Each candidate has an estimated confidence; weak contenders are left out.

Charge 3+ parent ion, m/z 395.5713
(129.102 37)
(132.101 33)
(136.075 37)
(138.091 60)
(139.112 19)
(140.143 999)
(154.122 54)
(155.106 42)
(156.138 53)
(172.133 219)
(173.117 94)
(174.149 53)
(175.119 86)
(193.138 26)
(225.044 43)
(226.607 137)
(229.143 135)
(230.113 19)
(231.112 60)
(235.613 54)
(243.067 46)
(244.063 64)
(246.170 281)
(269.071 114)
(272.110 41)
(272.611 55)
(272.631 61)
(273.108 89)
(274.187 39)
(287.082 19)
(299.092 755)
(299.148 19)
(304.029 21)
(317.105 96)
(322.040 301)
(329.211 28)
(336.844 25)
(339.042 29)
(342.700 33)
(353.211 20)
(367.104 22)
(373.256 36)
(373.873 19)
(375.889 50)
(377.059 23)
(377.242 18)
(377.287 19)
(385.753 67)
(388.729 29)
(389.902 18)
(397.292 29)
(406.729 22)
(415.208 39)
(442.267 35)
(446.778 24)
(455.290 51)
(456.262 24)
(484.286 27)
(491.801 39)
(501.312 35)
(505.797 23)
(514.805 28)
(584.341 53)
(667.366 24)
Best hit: [-17.0265]-QFRLRQVVR
Estimated confidence: highly likely, 90%
Alternatives: nothing close
PTMs: cyclisation to pyroglutamate on the N-terminus | Precursor error: -1.5 ppm | Explained intensity: 12% | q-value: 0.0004
Marked peaks: y1 = 175.12, a2 = 231.11, y2 = 274.19, y5^2 = 329.21, b5^2 = 342.70, y3 = 373.26, y6-NH3^2 = 377.24, y6^2 = 385.75, b6^2 = 406.73, b3 = 415.21, y7-NH3^2 = 455.29, b7^2 = 456.26, y4-NH3 = 484.29, y4 = 501.31, b8^2 = 505.80, b5-NH3 = 667.37

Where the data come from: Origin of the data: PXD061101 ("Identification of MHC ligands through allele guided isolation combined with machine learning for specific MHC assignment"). Species: Homo sapiens. The study tests how the acetonitrile concentration used to elute MHC class I ligands from C18 cartridges changes which ligands are recovered, including modified peptides and allele-specific ligands. Immunoprecipitated MHC eluates from one cell line lysate were split and eluted with 5%, 20%, 35%, 50% acetonitrile or a sequential mix. The data also support a new MHC class I ligand prediction algorithm. Conditions of this sample: strain: LP-1; material: cell line MHC class I immunopeptides; extract: sequential acetonitrile elution (mix). The samples were not digested with a protease. Measured on Q Exactive (HCD).